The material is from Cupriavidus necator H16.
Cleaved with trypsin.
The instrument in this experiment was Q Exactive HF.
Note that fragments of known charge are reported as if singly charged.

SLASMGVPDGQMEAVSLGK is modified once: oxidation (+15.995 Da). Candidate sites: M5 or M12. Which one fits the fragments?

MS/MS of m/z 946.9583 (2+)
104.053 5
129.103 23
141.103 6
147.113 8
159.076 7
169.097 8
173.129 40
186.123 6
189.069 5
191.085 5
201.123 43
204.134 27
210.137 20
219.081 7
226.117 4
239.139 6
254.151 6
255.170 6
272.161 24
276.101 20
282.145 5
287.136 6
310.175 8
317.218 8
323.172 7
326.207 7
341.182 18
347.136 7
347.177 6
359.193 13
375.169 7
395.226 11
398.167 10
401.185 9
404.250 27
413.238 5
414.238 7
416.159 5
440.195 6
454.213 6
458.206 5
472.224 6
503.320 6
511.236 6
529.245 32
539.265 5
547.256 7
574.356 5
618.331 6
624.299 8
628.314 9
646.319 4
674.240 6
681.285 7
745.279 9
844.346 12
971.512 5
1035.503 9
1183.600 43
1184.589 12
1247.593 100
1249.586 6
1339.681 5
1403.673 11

The signal assigned to y12^2+ at 624.299, y12 at 1247.593 and y14 at 1403.673 is compatible with M12 and not with M5. The modification is assigned to M12: SLASMGVPDGQM(+15.99)EAVSLGK.

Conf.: 99%
Interpreted peaks:
  147.113 y1
  204.134 y2
  317.218 y3
  404.250 y4
  503.320 y5
  574.356 y6
  1247.593 y12
  624.299 y12^2+
  1403.673 y14
  201.123 b2
  272.161 b3
  359.193 b4
  547.256 b6
  646.319 b7
  129.103 y1-H2O
  186.123 y2-H2O
  971.512 y10-CH4SO
  1183.600 y12-CH4SO
  1339.681 y14-CH4SO
  254.151 b3-H2O
  341.182 b4-H2O
  472.224 b5-H2O
  529.245 b6-H2O
  628.314 b7-H2O
  173.129 a2
  618.331 a7
  159.076 int(AS)
  189.069 int(MG)
  191.085 int(SM-CO)
  219.081 int(SM)
  276.101 int(QM(+15.99))
  347.136 int(ASMG)
  375.169 int(SMGV)
  398.167 int(PDGQ)
  674.240 int(PDGQM(+15.99)E)
  104.053 immonium M